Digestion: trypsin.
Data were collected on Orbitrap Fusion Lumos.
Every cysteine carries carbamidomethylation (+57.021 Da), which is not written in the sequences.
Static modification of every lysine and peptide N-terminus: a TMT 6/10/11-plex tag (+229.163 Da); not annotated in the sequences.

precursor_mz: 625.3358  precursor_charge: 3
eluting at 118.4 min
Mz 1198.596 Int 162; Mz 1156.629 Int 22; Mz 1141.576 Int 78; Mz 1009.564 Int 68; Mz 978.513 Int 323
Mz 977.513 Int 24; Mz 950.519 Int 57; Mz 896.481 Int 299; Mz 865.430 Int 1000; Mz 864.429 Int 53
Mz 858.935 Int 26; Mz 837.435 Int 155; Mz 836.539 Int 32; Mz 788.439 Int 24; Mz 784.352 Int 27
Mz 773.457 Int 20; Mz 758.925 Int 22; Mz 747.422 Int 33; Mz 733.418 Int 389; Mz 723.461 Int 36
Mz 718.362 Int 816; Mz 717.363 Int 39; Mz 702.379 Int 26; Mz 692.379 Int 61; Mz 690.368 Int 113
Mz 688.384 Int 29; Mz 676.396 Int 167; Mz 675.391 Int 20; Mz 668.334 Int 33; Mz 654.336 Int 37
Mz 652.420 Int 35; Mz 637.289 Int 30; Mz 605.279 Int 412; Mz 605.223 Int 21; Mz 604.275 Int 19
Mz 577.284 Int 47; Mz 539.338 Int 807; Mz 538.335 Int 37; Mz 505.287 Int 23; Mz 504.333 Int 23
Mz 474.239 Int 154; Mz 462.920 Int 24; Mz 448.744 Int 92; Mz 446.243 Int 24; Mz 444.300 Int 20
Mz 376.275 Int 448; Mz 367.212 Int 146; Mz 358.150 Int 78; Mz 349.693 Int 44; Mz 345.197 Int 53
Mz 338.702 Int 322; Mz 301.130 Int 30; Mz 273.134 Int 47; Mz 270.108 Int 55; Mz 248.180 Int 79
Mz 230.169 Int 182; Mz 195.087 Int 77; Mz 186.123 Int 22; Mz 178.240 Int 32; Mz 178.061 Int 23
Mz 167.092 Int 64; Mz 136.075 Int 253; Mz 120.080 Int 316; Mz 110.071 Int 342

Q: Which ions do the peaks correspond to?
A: 376.28: y1, 539.34: y2, 676.40: y3, 338.70: y3^2+, 733.42: y4, 367.21: y4^2+, 896.48: y5, 448.74: y5^2+, 1009.56: y6, 505.29: y6^2+, 1156.63: y7, 345.20: b1, 474.24: b2, 605.28: b3, 718.36: b4, 865.43: b5, 978.51: b6, 1141.58: b7, 1198.60: b8, 668.33: b9^2+, 446.24: a2, 577.28: a3, 690.37: a4, 837.44: a5, 950.52: a6, 167.09: internal GH-28, 195.09: internal GH, 273.13: internal HY-28, 301.13: internal HY, 358.15: internal YGH, 110.07: immonium H, 120.08: immonium F, 136.08: immonium Y, 230.17: tag ion

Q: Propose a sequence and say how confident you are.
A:
1) DEMLFIYGHYK	99%